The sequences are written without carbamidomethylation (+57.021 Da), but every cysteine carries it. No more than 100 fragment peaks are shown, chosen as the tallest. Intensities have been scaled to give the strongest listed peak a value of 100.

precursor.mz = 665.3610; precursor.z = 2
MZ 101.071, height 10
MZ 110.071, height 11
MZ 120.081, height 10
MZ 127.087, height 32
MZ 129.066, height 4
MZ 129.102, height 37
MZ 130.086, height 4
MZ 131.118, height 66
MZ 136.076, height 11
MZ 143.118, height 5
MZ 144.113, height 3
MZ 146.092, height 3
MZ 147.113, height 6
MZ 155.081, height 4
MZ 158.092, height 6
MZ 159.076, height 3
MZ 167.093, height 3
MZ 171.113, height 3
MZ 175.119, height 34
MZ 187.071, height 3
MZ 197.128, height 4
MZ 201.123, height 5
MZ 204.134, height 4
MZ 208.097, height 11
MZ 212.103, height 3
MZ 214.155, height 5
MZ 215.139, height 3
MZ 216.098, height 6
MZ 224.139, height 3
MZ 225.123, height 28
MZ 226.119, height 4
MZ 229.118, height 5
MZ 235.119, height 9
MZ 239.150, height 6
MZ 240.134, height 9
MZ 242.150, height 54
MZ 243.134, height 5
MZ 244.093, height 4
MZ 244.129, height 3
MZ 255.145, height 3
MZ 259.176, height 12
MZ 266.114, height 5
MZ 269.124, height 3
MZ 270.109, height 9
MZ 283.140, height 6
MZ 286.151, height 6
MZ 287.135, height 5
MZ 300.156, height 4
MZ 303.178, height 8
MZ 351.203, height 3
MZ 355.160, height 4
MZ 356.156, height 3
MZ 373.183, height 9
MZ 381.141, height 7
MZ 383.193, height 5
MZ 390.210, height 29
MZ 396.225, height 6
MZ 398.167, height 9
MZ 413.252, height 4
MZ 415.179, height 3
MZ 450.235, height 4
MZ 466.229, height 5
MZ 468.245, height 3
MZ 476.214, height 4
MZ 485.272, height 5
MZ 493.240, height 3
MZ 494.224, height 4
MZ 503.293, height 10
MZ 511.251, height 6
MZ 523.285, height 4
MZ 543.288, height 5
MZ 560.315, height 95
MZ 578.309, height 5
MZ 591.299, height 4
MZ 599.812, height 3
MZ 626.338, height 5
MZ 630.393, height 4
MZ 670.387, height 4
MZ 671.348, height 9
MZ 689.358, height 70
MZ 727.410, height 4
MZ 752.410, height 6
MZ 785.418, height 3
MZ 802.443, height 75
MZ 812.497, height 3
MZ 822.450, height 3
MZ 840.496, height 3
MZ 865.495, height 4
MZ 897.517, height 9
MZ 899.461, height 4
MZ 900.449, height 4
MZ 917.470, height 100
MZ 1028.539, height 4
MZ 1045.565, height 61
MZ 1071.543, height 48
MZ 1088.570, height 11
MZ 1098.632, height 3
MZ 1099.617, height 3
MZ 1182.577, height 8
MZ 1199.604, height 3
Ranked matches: {"(carb)-LQKDLEGLSQR": "70%", "LQK(carb)DLEGLSQR": "30%"}
Protein's organism: Homo sapiens | Neutral mass: 1328.707 Da
Peak identities, taking the likeliest candidate: 917.470 [y8], 560.315 [y5], 802.443 [y7], 689.358 [y6], 1045.565 [y9], 129.102 [a1], 175.119 [y1], 390.210 [y3], 225.123 [internal-LE-H2O], 101.071 [imm(Q)], 503.293 [y4], 373.183 [y3-NH3], 671.348 [y6-H2O], 303.178 [y2], 511.251 [b4-NH3], 286.151 [y2-NH3], 396.225 [b3-NH3], 216.098 [internal-SQ], 158.092 [y1-NH3], 201.123 [internal-LS], 578.309 [b10(2+)], 543.288 [y5-NH3], 485.272 [internal-QKDL], 229.118 [internal-DL], 243.134 [internal-LE], 143.118 [internal-GL-CO], 523.285 [y9(2+)], 899.461 [y8-H2O], 900.449 [y8-NH3], 413.252 [b3], 450.235 [y8-H2O(2+)], 1028.539 [y9-NH3], 300.156 [internal-LEG], 187.071 [internal-EG], 215.139 [internal-LE-CO], 244.129 [internal-KD], 159.076 [internal-EG-CO], 785.418 [y7-NH3], 171.113 [internal-GL]

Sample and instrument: The specimen is from Homo sapiens. Sample details: clinical group: histologically normal; time: adult; material: CD4+ T cells; extract: SDS-PAGE gel protein fractionation; method: gel fractionation, LTQ Orbitrap Velos; fraction: 36. Enzyme used for proteolysis: trypsin. The peptide ions were fragmented by HCD.